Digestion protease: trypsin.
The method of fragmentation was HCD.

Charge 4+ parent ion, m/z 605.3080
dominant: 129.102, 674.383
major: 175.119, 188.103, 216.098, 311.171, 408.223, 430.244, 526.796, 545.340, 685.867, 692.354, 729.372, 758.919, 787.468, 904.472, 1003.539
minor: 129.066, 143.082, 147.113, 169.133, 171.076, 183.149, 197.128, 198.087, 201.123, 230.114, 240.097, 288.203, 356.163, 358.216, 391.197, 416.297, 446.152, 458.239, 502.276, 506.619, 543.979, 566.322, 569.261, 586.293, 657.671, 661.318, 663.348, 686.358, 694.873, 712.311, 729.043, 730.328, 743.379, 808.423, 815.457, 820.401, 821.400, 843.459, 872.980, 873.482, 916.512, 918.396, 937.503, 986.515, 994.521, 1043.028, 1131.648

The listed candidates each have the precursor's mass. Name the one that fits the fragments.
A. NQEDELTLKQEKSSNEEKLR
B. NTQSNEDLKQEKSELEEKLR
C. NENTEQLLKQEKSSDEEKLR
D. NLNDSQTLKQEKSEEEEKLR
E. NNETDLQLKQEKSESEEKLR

Best fit: B
b and y ion matches: 5 for A, 21 for B, 5 for C, 5 for D and 5 for E.

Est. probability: 99%
What each peak is:
175.119 → y1
188.103 → a2
198.087 → b2-H2O
216.098 → b2
230.114 → internal TQ
288.203 → y2
416.297 → y3
446.152 → internal SNED
502.276 → y8++
543.979 → y13+++
545.340 → y4
566.322 → y9++
663.348 → y16+++
674.383 → y5
685.867 → y11-H2O++
686.358 → y11-NH3++
692.354 → y17+++
694.873 → y11++
758.919 → y12++
787.468 → y6
815.457 → y13++
872.980 → y14++
873.482 → y14++ isotope
916.512 → y7
937.503 → y15++
986.515 → y8-NH3
994.521 → y16++
1003.539 → y8
1131.648 → y9